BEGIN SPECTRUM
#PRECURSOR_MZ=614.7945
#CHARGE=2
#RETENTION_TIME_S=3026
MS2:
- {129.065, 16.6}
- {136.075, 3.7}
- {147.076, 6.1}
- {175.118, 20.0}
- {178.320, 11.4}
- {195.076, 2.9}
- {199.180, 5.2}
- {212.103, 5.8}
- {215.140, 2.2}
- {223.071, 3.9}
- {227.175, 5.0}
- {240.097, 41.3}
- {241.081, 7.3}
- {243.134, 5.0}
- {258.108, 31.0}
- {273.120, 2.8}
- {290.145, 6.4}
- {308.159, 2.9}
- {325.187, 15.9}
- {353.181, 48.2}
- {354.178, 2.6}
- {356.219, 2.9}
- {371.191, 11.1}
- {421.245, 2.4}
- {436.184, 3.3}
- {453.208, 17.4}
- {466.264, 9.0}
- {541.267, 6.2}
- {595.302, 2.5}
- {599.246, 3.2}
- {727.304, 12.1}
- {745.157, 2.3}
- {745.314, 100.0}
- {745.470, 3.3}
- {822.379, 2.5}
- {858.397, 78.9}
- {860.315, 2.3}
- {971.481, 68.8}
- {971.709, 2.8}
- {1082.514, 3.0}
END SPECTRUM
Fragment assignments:
175.118 → y(1)
290.145 → y(2)
453.208 → y(3)
745.314 → y(5)
858.397 → y(6)
971.481 → y(7)
258.108 → b(2)
371.191 → b(3)
273.120 → y(2)-NH3
436.184 → y(3)-NH3
599.246 → y(4)-NH3
727.304 → y(5)-H2O
1082.514 → y(8)-NH3
541.267 → y(8)-H2O 2+
240.097 → b(2)-H2O
241.081 → b(2)-NH3
353.181 → b(3)-H2O
466.264 → b(4)-H2O
595.302 → b(5)-H2O
199.180 → int(LL-CO)
215.140 → int(LE-CO)
227.175 → int(LL)
243.134 → int(LE)
356.219 → int(LLE)
136.075 → Y immonium
Top hit: EQLLEYYDR - very high
Modifications: none; Calculated mass: 1227.5772 Da; Share of listed intensity explained: 86%; Backbone bonds with an ion: 6 of 8; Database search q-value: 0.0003; Measured neutral mass: 1227.574 Da; Order not shown by the fragments: E1-Q2, E5-Y6

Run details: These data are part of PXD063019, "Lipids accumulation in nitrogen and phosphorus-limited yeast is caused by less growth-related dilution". The study's record names Yarrowia lipolytica and Rhodotorula toruloides. Recorded for this sample: strain: IFO0880; material: cells; method: label-free data-dependent acquisition, Orbitrap Fusion Lumos. Proteins were proteolysed with trypsin. Fragmentation was done with HCD.